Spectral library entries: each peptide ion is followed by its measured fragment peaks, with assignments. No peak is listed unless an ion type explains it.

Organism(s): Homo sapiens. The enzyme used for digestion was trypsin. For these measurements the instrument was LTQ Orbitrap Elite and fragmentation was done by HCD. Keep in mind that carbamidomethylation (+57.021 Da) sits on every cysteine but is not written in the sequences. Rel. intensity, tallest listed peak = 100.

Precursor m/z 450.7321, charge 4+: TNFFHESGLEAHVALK
120.0805	100	imm. F
129.1020	77	y1-H2O
130.0858	62	y1-NH3
147.1123	61	y1
199.0712	22	b2-NH3
216.0977	31	b2
258.1449	25	SGL internal
260.1974	21	y2
284.1838	33	y5++
319.7020	29	y6++
331.2328	38	y3
375.2180	21	y7-H2O++
430.3011	51	y4
430.8958	42	y12+++
567.3540	24	y5
637.3341	14	y12-NH3++
638.3936	22	y6
645.8417	21	y12++
767.4429	24	y7
1024.5823	31	y10
Certainty: 99%

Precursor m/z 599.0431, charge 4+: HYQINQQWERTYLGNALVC
133.0430	24	imm. C(cam)
136.0756	11	imm. Y
159.0902	9	imm. W
179.0484	100	y1
273.1340	11	a2
278.1165	20	y2
301.1281	14	b2
429.1878	14	b3
542.2738	8	b4
656.3124	7	b5
742.8629	10	b11++
824.3876	10	b12++
909.4397	18	y8
966.4557	19	b15++
966.9619	25	b15++ isotope
1001.9902	12	b16++
Certainty: 99%